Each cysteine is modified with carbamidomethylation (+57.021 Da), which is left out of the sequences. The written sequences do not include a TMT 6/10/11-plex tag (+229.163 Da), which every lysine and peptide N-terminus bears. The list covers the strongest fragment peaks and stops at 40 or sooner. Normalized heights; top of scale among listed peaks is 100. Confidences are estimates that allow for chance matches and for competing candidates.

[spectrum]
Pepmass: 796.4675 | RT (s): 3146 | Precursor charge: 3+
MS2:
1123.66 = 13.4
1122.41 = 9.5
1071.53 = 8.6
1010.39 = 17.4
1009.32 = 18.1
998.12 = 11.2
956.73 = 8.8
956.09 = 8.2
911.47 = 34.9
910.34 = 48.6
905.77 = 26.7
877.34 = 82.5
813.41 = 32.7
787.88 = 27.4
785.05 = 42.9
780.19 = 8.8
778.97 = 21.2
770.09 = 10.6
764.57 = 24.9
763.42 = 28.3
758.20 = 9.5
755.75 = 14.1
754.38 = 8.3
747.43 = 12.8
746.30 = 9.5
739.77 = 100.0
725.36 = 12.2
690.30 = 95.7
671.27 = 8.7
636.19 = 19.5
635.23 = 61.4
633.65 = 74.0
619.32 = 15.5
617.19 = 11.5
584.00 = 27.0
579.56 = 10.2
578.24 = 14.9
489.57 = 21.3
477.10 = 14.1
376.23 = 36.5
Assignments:
y1 376.23
y2 477.10
y3 578.24
y4 635.23
y5 763.42
y6 910.34
y7 1009.32
y8 1122.41
b5 754.38
b7++ 489.57
b10++ 633.65
b11++ 690.30
b12++ 739.77
b14++ 877.34
b15++ 905.77
b16++ 956.09
y4-H2O 617.19
y5-NH3 746.30
b9++ or b3 584.00
b13++ or a6 813.41
y4 M+1 636.19
y6 M+1 911.47
Peptide matches:
1) IQLAVSHMGVLVFQGTTK (confidence 0.99)
Molecular formula: C103[13C]8H185N25[15N]2O28S | Matched intensity: 74% | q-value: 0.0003 | From protein: FERM, ARHGEF and pleckstrin domain-containing protein 2 (FARP2, O94887) | Species: Homo sapiens | Precursor neutral mass: 2386.381 Da | Residues the ladder does not order: I1-V5, S6-H7, M8-V10

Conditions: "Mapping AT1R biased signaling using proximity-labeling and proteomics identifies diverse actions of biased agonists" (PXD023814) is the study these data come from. Origin (species): Homo sapiens. The sample: material: cells (streptavidin-enriched proximity-labeled proteins); genotype: doxycycline-inducible AT1R-APEX overexpression; extract: biotin-streptavidin enrichment; method: TMT multiplexed labeling, Orbitrap. Digestion enzyme: trypsin. Spectra were acquired by CID fragmentation. Low-resolution MS/MS; allow 0.5 m/z on fragment masses.